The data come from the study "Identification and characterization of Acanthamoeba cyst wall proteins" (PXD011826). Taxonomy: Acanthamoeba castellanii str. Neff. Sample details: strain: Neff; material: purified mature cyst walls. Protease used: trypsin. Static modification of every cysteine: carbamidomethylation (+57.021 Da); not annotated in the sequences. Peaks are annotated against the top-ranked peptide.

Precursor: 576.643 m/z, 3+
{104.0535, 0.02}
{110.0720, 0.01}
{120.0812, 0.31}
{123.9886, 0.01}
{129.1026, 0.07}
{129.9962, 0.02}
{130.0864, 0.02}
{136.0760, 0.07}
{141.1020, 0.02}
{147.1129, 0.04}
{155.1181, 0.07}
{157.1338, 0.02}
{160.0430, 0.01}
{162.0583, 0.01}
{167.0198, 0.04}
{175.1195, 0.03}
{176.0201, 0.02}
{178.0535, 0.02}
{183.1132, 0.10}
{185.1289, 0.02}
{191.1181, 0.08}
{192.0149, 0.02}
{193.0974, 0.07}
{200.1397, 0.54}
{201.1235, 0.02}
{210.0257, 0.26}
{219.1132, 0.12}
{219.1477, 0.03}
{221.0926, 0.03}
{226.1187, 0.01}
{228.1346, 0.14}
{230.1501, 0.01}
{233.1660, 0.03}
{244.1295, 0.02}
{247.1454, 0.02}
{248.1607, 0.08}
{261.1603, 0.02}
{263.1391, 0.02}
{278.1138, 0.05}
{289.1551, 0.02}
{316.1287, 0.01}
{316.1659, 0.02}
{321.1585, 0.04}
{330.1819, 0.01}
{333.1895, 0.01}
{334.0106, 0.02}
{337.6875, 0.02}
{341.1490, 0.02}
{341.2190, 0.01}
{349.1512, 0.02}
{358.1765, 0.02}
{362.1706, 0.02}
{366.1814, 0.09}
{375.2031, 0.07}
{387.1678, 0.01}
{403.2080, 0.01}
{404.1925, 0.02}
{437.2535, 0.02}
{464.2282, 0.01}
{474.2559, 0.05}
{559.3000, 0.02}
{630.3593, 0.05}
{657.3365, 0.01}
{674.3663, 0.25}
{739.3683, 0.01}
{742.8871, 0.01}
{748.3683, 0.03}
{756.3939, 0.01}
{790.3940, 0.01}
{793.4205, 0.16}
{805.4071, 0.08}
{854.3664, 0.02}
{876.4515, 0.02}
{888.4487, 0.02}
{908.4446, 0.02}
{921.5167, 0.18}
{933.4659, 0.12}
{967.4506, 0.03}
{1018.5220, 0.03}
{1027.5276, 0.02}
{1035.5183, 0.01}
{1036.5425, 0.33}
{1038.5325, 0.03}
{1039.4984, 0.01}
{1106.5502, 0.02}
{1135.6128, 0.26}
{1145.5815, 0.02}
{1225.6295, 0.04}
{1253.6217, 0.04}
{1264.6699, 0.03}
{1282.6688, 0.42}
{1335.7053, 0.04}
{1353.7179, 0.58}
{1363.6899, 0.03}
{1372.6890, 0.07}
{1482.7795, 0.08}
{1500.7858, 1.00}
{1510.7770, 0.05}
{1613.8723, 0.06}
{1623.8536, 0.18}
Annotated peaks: y1+ +K = 147.11, y2+ +T = 248.16, y4+ +PE = 474.26, y5+ +R = 630.36, y6+ +Y = 793.42, y7+ +K = 921.52, y8+ +D = 1036.54, y9+ +V = 1135.61, y10+ +F = 1282.67, y11+ +A = 1353.72, y12+ +F = 1500.79, y13+ +L = 1613.87, b2+ +NL = 228.13, b3+ +F = 375.20, y1-H2O+ = 129.10, y1-NH3+ = 130.09, y2-H2O+ = 230.15, y9-H2O++ = 559.30, y10-H2O+ = 1264.67, y11-H2O+ = 1335.71, y12-H2O+ = 1482.78, b3-NH3+ = 358.18, b6-H2O+ = 674.37, a2+ = 200.14, internal FA-CO = 191.12, internal FA = 219.11, internal FV-CO = 219.15, internal LF-CO = 233.17, internal DK = 244.13, internal FV = 247.15, internal LF = 261.16, internal FVD = 362.17, internal FAF = 366.18, Imm-F = 120.08, Imm-Y = 136.08
Proposed peptide: NLFAFVDKYRPETK [very high]
Modified residues: none | Elemental formula: C81H122N20O22 | Monoisotopic mass: 1726.9043 Da | Matched intensity: 72% | Bonds covered: 12 of 13 | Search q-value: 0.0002 | Observed mass: 1726.907 Da | Residues the ladder does not order: P11-E12